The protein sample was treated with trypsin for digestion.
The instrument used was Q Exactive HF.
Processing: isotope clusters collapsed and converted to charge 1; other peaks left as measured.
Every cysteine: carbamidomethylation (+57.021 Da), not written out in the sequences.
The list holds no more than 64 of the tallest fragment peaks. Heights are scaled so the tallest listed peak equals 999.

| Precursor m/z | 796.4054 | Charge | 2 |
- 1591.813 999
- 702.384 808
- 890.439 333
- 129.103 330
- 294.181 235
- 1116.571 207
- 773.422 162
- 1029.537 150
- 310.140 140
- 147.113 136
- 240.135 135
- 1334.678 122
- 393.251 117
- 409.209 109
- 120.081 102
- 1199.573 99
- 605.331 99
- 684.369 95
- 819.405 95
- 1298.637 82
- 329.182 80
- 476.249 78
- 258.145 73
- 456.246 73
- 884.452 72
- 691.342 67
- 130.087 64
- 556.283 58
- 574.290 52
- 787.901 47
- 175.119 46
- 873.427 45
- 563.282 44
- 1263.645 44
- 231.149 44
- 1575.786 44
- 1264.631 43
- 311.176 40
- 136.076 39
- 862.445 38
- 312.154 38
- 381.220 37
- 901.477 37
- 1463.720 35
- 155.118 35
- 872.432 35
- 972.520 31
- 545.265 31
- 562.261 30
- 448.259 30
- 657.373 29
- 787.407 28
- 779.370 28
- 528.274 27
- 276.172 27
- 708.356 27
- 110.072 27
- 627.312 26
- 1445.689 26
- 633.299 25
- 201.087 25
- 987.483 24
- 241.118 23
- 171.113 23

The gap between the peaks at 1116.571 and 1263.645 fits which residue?
Measured gap 147.074 versus residue mass 147.068: a match to phenylalanine (F).

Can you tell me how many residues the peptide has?
The peptide is 15 residues long.

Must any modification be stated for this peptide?
No, nothing to report.

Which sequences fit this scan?
KEAFSGAQAPPDVFK (confidence 99%)

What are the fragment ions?
immonium F: 120.081
y1-H2O: 129.103
y1-NH3: 130.087
y1: 147.113
int(EA): 201.087
b2-H2O: 240.135
b2-NH3: 241.118
b2: 258.145
y2-H2O: 276.172
y2: 294.181
int(PPD): 310.140
b3-H2O: 311.176
b3-NH3: 312.154
b3: 329.182
y3: 393.251
int(PPDV): 409.209
a4: 448.259
b4: 476.249
b5: 563.282
y5: 605.331
y6-H2O: 684.369
b7: 691.342
y6: 702.384
y7: 773.422
p-H2O^2: 787.407
p-NH3^2: 787.901
b8: 819.405
a9: 862.445
b9-H2O: 872.432
y8-NH3: 884.452
b9: 890.439
y8: 901.477
y9: 972.520
b10: 987.483
y10: 1029.537
y11: 1116.571
b12: 1199.573
y12: 1263.645
b13: 1298.637
y13: 1334.678
y14: 1463.720
p: 1591.813

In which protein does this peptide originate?
BPL/LPL catalytic domain-containing protein (SMACR_00725, A0A8S9A2F1), residues 159 to 173.